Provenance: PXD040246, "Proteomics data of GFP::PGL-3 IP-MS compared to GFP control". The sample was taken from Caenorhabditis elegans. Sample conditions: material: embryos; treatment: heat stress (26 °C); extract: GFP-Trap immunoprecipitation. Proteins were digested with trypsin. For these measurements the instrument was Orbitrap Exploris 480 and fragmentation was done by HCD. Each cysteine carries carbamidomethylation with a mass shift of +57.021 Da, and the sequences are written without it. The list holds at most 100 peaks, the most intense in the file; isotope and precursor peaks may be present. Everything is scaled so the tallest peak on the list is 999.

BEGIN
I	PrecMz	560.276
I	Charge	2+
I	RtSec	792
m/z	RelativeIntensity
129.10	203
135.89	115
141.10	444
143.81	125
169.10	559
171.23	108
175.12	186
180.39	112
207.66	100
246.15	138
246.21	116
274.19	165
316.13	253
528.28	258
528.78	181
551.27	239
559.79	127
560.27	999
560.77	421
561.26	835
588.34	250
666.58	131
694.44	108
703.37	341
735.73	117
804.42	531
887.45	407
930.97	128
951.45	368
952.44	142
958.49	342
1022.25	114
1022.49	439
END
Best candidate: PAM[Oxidation]TDQSVVR - 0.99
Monoisotopic mass: 1118.5390 Da
Intensity explained: 68%
Bonds covered: 7 of 9
Taxon: Caenorhabditis elegans
Neutral mass: 1118.537 Da
Ions assigned:
ion	m/z
precursor++	560.27
b2	169.10
y7	804.42
a2	141.10
y9	1022.49
precursor++ M+1	560.77
y8-CH4SO	887.45
y8	951.45
y9-CH4SO	958.49
y6	703.37
precursor-CH4SO++	528.28
b3	316.13
y5	588.34
y1	175.12
precursor-CH4SO++ M+1	528.78
y2	274.19